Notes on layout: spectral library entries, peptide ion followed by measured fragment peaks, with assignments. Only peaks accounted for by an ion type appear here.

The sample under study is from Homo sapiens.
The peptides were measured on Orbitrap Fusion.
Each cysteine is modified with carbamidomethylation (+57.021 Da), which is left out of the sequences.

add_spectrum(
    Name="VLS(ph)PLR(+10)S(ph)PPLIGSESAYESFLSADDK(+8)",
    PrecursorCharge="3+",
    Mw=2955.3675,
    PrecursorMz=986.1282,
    msms={120.079: (25, "immonium F"), 136.074: (31, "immonium Y"), 185.162: (24, "a2"), 213.157: (15, "b2"), 217.080: (14, "internal SE"), 270.150: (39, "y2"), 282.177: (15, "b3-H3PO4"), 380.150: (30, "b3"), 385.176: (23, "y3"), 456.212: (31, "y4"), 461.740: (15, "b8-H3PO4++"), 510.261: (15, "b9-H3PO4++"), 543.242: (100, "y5"), 566.802: (28, "b10-H3PO4++"), 656.324: (38, "y6"), 756.391: (18, "b6"), 803.391: (34, "y7"), 825.412: (59, "b7-H3PO4"), 890.417: (89, "y8"), 1019.456: (59, "y9"), 1132.582: (26, "b10-H3PO4"), 1182.515: (85, "y10"), 1230.561: (24, "b10"), 1245.678: (16, "b11-H3PO4"), 1253.551: (27, "y11"), 1340.578: (42, "y12"), 1343.643: (14, "b11"), 1613.656: (15, "y15"), 1614.672: (21, "y15 M+1")}
)
How sure: firm